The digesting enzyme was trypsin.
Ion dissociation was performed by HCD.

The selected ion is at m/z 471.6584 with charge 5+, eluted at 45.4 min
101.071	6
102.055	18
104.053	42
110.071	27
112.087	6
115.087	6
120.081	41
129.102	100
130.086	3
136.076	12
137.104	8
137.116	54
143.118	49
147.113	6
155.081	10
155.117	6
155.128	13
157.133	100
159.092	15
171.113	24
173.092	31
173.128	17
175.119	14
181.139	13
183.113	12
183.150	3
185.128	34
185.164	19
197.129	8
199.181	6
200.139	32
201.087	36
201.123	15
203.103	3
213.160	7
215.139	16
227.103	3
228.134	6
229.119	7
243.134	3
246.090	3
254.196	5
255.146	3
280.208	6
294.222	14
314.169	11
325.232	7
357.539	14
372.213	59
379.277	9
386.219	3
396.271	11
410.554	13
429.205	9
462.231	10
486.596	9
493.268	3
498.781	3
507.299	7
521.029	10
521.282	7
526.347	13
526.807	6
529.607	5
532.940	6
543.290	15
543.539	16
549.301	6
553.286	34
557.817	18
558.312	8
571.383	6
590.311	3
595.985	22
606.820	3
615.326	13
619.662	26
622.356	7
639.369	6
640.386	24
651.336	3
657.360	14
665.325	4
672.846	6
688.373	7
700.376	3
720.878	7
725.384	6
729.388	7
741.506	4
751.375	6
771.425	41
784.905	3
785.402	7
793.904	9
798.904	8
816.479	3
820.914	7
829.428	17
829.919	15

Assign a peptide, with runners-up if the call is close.
1. ALAEIAKAELDDTPMRGRQLR | 0.99

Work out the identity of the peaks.
- immonium Q, 101.07
- immonium E, 102.06
- immonium M, 104.05
- immonium R-NH3, 112.09
- a2, 157.13
- y1, 175.12
- b2, 185.13
- int LAE, 314.17
- y9^3, 372.21
- y10^3, 410.55
- y12^3, 486.60
- y8-NH3^2, 498.78
- y8^2, 507.30
- y13^3, 529.61
- y9-NH3^2, 549.30
- y14^3, 553.29
- y9^2, 557.82
- y15^3, 595.99
- y10-NH3^2, 606.82
- y10^2, 615.33
- y16^3, 619.66
- y17^3, 657.36
- y11^2, 672.85
- y18^3, 700.38
- y12-NH3^2, 720.88
- y12^2, 729.39
- y13-H2O^2, 784.91
- b15^2, 785.40
- y13^2, 793.90
- y14-NH3^2, 820.91
- y14^2, 829.43

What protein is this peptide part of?
Splicing factor, proline- and glutamine-rich (SFPQ, P23246), residues 343 to 363.

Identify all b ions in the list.
b2 and b15.

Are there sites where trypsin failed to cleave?
The chain stayed uncut after K7, R16 and R18, which makes 3.